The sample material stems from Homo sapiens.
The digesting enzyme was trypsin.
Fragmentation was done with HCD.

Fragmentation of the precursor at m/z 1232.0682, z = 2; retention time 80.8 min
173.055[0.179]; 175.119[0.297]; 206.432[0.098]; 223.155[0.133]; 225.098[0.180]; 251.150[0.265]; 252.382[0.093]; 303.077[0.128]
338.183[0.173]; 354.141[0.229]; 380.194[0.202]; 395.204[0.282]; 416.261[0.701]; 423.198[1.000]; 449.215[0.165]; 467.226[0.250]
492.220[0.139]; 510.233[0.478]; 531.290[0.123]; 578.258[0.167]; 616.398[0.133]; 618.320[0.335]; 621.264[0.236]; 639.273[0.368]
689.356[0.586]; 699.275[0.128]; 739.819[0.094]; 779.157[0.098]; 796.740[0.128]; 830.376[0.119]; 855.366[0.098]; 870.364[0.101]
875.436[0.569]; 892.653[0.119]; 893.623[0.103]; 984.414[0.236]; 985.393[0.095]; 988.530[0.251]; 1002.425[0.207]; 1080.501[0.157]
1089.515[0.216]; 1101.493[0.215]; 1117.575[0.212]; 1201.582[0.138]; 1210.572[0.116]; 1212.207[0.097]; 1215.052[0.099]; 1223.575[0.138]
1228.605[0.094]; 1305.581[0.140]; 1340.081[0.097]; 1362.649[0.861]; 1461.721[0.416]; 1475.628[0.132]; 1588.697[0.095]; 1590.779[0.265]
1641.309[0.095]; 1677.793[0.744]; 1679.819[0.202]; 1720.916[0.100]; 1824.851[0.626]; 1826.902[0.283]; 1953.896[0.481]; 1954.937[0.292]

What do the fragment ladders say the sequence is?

For the precursor at m/z 1232.0682 in charge state 2+, the neutral mass is 2462.122 Da.

y ladder, starting at 19.018 for water plus a proton, read from the C-terminus:
y1 175.119: +156.101 = R
y3 416.261: +241.142 = perhaps L/I + Q (order unknown)
y4 531.290: +115.029 = D
y5 618.320: +87.030 = S
y6 689.356: +71.036 = A
y7 875.436: +186.080 = W
y8 988.530: +113.094 = L/I
y9 1117.575: +129.045 = E
y11 1362.649: +245.074 = perhaps M + N (order unknown)
y12 1461.721: +99.072 = V
y13 1590.779: +129.058 = E
y14 1677.793: +87.014 = S
y15 1824.851: +147.058 = F
y16 1953.896: +129.045 = E
MH+ minus the last y ion: 509.23 = an unread stretch

From a start of one proton (1.007), the b ions read from the N-terminal end:
b 173.055: +172.048 = perhaps D + G (order unknown)
b 423.198: +250.143 = perhaps H + L/I (order unknown)
b 510.233: +87.035 = S
b 639.273: +129.040 = E
b 1002.425: +363.152 = an unread stretch
b 1101.493: +99.068 = V
b 1475.628: +374.135 = an unread stretch
b 1588.697: +113.069 = L/I

Sequence with mass gaps: <gap 172.048><gap 250.143>SEFSEV<gap 245.074>ELWASD<gap 241.142>R. L is written for L/I.

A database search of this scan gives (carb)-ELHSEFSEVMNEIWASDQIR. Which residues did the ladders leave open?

172.048: (carb)-E, 172.048 by calculation
250.143: LH, 250.143 by calculation
245.074: MN, 245.083 by calculation
241.142: QI, 241.143 by calculation
Calculated mass 2462.117 Da; observed 2462.122 Da.

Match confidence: very strong
Annotation: 423.20 [b3]; 1362.65 [y11]; 1677.79 [y14]; 416.26 [y3]; 1824.85 [y15]; 689.36 [y6]; 875.44 [y7]; 1953.90 [y16]; 510.23 [b4]; 1461.72 [y12]; 639.27 [b5]; 618.32 [y5]; 175.12 [y1]; 395.20 [a3]; 251.15 [int(LH)]; 1590.78 [y13]; 988.53 [y8]; 467.23 [int(LHSE)]; 621.26 [b5-H2O]; 984.41 [b8-H2O]; 354.14 [int(HSE)]; 1089.52 [y18++]; 1101.49 [b9]; 1117.58 [y9]; 1002.43 [b8]; 225.10 [int(HS)]; 173.06 [b1]; 338.18 [int(LHS)]; 1080.50 [y18-H2O++]; 492.22 [b4-H2O]; 1223.58 [precursor-NH3++]; 223.16 [int(LH-CO)]; 1475.63 [b12]; 531.29 [y4]; 855.37 [b7-H2O]; 1588.70 [b13]